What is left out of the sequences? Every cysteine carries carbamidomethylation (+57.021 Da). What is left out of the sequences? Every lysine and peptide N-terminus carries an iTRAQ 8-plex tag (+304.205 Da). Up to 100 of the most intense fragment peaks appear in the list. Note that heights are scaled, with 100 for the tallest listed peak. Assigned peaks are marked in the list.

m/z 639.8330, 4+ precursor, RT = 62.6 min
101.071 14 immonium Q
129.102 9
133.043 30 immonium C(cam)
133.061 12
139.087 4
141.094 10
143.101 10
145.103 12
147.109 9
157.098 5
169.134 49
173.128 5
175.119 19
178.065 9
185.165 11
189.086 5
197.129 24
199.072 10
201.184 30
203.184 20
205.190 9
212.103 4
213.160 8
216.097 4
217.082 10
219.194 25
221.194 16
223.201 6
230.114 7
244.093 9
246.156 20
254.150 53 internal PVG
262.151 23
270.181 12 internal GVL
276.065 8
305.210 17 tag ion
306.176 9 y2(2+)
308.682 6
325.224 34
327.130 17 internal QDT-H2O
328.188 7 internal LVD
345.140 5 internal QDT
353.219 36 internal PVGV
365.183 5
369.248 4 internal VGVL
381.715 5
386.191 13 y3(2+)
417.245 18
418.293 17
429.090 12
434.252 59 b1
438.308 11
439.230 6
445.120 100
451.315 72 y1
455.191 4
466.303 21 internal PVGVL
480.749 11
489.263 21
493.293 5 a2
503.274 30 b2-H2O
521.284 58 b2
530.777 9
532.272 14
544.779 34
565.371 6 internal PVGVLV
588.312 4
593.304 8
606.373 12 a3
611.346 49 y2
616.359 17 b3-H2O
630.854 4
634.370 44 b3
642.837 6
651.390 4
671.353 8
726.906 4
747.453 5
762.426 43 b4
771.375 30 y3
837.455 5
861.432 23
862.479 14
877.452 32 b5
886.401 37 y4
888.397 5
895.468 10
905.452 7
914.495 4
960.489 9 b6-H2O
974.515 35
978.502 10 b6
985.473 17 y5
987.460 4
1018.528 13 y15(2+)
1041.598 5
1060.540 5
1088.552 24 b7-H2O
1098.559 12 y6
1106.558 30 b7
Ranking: {"ESLQDTQPVGVLVDCCK": "99%"}
Modified residues: only the fixed ones; Elemental formula: C94[13C]14H182N28[15N]2O36S2; Calculated monoisotopic mass: 2555.3185 Da; Cleavages seen: 13 of 16; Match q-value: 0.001; Observed mass: 2555.303 Da; Residues the ladder does not order: P8-V11

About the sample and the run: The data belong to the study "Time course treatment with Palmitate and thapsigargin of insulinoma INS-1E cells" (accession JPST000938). Biological source: Rattus rattus. Proteolytic enzyme: trypsin. Instrument and fragmentation method: LTQ Orbitrap Velos, HCD.